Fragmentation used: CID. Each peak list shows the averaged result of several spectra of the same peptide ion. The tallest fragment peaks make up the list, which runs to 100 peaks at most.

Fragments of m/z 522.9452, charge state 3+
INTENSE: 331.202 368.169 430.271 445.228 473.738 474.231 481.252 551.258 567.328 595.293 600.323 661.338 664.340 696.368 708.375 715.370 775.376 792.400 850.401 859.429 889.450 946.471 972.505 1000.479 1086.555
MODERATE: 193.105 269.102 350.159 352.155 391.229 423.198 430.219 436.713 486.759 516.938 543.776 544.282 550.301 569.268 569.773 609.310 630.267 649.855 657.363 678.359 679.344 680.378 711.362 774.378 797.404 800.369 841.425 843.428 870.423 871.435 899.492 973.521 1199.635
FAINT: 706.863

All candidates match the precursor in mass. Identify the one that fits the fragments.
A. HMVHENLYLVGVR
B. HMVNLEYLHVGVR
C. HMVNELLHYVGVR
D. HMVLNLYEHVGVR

D, i.e. HMVLNLYEHVGVR.

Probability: 99%
Marked peaks:
696.368,y6
567.328,y5
859.429,y7
595.293,b5
708.375,b6
430.271,y4
331.202,y3
972.505,y8
600.323,y10²⁺
715.370,y12²⁺
368.169,b3
1000.479,b8
481.252,b4
1086.555,y9
649.855,y11²⁺
680.378,a6
973.521,y8+i
430.219,y7²⁺
678.359,y6-H2O
544.282,y9²⁺+i
350.159,b3-H2O
543.776,y9²⁺
871.435,b7
269.102,b2
679.344,y6-NH3
569.773,b9²⁺+i
550.301,y5-NH3
569.268,b9²⁺
841.425,y7-H2O
1199.635,y10
516.938,parent-H2O³⁺
423.198,int EHVG
486.759,y8²⁺
706.863,y12-NH3²⁺